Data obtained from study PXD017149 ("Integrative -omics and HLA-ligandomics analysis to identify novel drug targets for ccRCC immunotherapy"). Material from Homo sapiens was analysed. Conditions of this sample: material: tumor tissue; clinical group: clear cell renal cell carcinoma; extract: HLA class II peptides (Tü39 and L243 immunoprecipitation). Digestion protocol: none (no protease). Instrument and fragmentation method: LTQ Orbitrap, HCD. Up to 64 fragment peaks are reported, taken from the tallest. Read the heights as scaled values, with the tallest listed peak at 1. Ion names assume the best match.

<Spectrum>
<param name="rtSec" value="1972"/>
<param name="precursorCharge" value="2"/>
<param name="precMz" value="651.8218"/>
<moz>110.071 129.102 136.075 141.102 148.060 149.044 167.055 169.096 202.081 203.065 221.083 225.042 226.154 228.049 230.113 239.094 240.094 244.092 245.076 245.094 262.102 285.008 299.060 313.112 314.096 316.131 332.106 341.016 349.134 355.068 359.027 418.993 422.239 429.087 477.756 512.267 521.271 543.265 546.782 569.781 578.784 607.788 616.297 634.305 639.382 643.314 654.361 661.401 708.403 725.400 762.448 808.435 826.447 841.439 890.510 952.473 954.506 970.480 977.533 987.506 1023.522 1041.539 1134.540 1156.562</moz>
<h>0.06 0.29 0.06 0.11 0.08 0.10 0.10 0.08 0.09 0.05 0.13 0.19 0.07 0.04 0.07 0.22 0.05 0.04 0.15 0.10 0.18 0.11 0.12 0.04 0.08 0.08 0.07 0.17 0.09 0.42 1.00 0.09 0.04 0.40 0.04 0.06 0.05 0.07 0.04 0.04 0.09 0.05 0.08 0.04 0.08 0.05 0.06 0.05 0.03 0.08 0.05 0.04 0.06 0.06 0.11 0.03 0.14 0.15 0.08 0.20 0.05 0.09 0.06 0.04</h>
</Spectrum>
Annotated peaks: 148.060 y1, 262.102 y2, 349.134 y3, 987.506 y9, 1134.540 y10, 616.297 y11²⁺, 169.096 b2, 316.131 b3, 654.361 b6, 725.400 b7, 826.447 b8, 954.506 b9, 477.756 b9²⁺, 1041.539 b10, 521.271 b10²⁺, 244.092 y2-H2O, 245.076 y2-NH3, 332.106 y3-NH3, 970.480 y9-NH3, 607.788 y11-NH3²⁺, 661.401 b7-CH4SO, 762.448 b8-CH4SO, 808.435 b8-H2O, 890.510 b9-CH4SO, 977.533 b10-CH4SO, 1023.522 b10-H2O, 512.267 b10-H2O²⁺, 569.781 b11-NH3²⁺, 141.102 a2, 639.382 int(PKLATQ)
Peptide candidates:
#1 APM[Oxidation]PKLATQSNE, probability 99%
Modified residues: oxidation on M3 | Elemental formula: C54H91N15O20S | Explained intensity: 36% | Bonds covered: 9 of 11 | Protein match: Heat shock protein beta-1 (HSPB1, P04792) | Precursor neutral mass: 1301.629 Da | Residues the ladder does not order: P4-L6